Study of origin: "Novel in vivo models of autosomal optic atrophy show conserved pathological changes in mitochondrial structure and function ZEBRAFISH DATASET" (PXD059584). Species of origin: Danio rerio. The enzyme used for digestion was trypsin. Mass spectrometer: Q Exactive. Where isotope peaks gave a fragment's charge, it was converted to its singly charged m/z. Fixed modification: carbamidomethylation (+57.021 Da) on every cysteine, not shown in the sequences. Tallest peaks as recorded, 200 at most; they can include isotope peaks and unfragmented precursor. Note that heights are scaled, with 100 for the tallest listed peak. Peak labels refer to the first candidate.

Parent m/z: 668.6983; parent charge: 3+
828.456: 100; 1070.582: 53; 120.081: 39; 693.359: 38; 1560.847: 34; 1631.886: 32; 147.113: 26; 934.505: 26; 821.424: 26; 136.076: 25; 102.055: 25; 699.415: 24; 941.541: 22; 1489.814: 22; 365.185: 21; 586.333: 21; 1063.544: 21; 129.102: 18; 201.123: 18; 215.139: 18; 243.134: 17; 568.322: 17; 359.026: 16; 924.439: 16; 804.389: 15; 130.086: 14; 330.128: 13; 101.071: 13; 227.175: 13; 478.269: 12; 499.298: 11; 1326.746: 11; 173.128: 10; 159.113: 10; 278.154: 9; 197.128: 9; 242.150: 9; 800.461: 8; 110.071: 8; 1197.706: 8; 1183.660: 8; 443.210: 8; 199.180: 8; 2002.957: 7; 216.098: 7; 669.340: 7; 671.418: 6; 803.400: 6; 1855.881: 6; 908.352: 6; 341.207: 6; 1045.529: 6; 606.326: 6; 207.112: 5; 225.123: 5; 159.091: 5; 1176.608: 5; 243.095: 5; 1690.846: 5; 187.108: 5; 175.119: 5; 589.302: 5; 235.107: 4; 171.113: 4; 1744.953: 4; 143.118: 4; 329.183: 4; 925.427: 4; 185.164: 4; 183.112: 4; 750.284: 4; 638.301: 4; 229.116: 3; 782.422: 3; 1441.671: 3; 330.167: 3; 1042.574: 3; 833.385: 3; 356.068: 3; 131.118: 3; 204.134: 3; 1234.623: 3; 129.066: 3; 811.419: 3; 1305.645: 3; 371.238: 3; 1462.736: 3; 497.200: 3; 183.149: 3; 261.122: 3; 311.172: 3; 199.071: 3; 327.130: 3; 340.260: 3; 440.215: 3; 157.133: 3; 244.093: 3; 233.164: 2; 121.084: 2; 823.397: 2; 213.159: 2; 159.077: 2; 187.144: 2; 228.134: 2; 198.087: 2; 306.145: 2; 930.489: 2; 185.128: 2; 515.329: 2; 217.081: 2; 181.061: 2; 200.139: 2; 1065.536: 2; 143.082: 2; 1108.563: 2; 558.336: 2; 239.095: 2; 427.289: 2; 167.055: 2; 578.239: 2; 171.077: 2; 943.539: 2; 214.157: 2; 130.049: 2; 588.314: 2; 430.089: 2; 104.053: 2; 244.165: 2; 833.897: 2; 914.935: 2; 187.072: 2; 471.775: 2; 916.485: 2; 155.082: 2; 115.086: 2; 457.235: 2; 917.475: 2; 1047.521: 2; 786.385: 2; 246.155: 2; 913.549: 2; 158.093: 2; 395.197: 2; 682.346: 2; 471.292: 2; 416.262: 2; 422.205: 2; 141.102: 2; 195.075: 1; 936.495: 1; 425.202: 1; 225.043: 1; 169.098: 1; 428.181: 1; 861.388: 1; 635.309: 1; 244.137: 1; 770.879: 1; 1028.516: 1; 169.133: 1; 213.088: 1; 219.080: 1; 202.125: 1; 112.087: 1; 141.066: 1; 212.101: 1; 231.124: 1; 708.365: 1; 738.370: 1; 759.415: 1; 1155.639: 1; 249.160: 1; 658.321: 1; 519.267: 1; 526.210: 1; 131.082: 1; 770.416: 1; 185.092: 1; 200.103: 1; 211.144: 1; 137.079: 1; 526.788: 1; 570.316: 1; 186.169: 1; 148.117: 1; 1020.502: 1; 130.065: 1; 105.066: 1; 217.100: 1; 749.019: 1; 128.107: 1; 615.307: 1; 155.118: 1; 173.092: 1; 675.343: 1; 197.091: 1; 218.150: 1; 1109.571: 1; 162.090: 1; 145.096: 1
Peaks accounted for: y1 +K = 147.113, y2 +M = 278.154, y3 +S = 365.185, y4 +L = 478.269, y5 +Q = 606.326, y6 +S = 693.359, y7 +Q = 821.424, y8 +L = 934.505, y9 +E = 1063.544, b3 +RTL = 371.238, b4 +Q = 499.298, b5 +S = 586.333, b6 +L = 699.415, b7 +E = 828.456, b8 +I = 941.541, b9 +E = 1070.582, b10 +L = 1183.660, y1-H2O = 129.102, y1-NH3 = 130.086, y4-NH3(2+) = 231.124, y5-H2O = 588.314, y5-NH3 = 589.302, y6-H2O = 675.343, y7-H2O = 803.400, y7-NH3 = 804.389, y8-H2O = 916.485, y8-NH3 = 917.475, y9-H2O = 1045.529, b5-H2O = 568.322, b6-H2O(2+) = 341.207, b9-H2O(2+) = 526.788, a5 = 558.336, a6 = 671.418, a7 = 800.461, a8 = 913.549, int SL-CO = 173.128, int SL-H2O = 183.112, int TL-CO = 187.144, int TL-H2O = 197.128, int QS-H2O = 198.087, int SL = 201.123, int TL = 215.139, int QS = 216.098, int SM = 219.080, int LE-H2O = 225.123, int LQ = 242.150, int LE = 243.134, int LQS-H2O = 311.172, int LQS = 329.183, int SLE = 330.167, immonium Q = 101.071, immonium E = 102.055, immonium M = 104.053, immonium R-NH3 = 112.087, y1+i = 148.117, int SL+i = 202.125, int QS+i = 217.100, int LE+i = 244.137
Top hit: RTLQSLEIELQSQLSMK, 99%
Modifications: none
Molecular formula: C85H150N24O29S
Calculated mass: 2003.0721 Da
Precursor mass error: +0.5 ppm
Matched intensity: 56%
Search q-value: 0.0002